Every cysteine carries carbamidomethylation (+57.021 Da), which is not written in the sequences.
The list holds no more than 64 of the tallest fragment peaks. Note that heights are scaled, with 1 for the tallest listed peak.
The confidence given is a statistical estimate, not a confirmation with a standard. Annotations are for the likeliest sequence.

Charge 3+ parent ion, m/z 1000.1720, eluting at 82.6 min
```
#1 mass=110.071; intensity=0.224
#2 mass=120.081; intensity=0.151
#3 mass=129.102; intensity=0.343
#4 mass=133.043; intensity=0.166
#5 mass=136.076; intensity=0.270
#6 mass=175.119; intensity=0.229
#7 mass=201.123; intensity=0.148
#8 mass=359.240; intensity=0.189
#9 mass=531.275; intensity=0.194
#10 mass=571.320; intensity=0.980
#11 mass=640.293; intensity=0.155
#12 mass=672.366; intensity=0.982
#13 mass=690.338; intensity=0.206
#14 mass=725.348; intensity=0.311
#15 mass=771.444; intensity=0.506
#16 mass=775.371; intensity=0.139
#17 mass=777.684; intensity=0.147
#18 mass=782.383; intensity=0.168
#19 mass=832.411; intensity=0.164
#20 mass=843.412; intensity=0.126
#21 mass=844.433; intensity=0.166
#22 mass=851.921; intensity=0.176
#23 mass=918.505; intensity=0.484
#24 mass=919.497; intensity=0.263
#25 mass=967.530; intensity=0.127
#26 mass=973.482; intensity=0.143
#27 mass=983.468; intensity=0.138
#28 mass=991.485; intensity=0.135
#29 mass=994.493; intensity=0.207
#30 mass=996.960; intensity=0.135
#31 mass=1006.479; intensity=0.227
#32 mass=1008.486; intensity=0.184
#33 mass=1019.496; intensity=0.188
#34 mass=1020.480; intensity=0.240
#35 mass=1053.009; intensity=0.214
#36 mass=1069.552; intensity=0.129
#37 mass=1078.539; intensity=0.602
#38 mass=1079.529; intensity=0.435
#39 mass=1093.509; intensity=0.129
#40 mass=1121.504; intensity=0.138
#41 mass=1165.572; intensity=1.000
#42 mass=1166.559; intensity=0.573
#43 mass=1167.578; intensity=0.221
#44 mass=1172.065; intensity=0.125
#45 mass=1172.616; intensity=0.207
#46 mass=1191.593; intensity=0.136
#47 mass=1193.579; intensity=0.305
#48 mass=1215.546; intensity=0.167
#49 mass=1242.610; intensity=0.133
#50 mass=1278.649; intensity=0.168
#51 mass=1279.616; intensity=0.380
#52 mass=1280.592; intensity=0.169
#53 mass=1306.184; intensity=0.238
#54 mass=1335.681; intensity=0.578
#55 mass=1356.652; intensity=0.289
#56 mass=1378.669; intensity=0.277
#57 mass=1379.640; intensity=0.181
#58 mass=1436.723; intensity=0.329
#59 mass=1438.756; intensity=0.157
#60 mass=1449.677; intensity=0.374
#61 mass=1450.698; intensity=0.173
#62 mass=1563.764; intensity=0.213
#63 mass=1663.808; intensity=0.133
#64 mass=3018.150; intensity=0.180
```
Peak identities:
175.12: y(1)
359.24: y(3)
571.32: y(5)
672.37: y(6)
771.44: y(7)
918.51: y(8)
1078.54: y(9)
1165.57: y(10)
1278.65: y(11)
1335.68: y(12)
1436.72: y(13)
531.28: b(5)
843.41: b(8)
1006.48: b(9)
1121.50: b(10)
640.29: b(12)++
1378.67: b(13)
1449.68: b(14)
725.35: b(14)++
1663.81: b(16)
832.41: b(16)++
1069.55: y(20)-H2O++
851.92: b(17)-H2O++
1093.51: a(10)
994.49: p-NH3+++
201.12: int. LS
120.08: F immonium
133.04: C(cam) immonium
136.08: Y immonium
Top candidate: KDLSSPSQYDTGVALTGLSCFVTPDLAR [0.99]
Modifications: only the fixed ones; Calculated monoisotopic mass: 2997.4754 Da; Mass error: +6.3 ppm; Protein: AP-3 complex subunit delta-1 (Ap3d1, O54774); Protein positions: 118-145; Species: Mus musculus; Precursor neutral mass: 2997.494 Da; Residues the ladder does not order: K1-S5, P6-Q8, T11-G12, P24-D25, L26-A27

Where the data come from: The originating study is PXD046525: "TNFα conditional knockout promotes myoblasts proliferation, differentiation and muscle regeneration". The sample comes from Mus musculus. Conditions of this sample: material: primary myoblasts; genotype: floxed control (Tnf flox); time: 2 days differentiation; extract: cytoplasmic protein fraction. Digestion protease: trypsin. The mass spectrometer used was Orbitrap Exploris 480, with HCD as the fragmentation method.